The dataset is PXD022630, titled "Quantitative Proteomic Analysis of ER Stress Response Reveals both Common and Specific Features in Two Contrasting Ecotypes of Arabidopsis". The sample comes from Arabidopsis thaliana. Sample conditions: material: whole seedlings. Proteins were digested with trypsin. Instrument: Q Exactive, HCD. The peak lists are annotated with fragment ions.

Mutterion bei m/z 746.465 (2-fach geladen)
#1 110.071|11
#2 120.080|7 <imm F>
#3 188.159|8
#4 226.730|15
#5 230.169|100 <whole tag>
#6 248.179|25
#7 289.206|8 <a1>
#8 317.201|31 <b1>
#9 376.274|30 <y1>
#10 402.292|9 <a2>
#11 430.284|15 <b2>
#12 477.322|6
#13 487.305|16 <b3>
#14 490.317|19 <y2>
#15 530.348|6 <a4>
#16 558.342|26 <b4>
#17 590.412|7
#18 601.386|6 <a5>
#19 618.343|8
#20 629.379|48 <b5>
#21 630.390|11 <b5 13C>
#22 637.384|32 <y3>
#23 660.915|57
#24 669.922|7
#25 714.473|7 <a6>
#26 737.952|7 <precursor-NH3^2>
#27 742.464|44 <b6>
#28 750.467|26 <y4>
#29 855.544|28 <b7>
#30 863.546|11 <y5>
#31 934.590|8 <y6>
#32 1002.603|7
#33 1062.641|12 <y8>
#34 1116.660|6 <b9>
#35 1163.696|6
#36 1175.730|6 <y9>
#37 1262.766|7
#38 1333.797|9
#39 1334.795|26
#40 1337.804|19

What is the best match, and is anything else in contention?
* (tmt)-SLGAAIIFNK(tmt) (99%)

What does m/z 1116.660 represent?
The peak at m/z 1116.660 belongs to b9, i.e. the first 9 residues (SLGAAIIFN), charge 1+.

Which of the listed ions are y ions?
y1, y2, y3, y4, y5, y6, y8 and y9.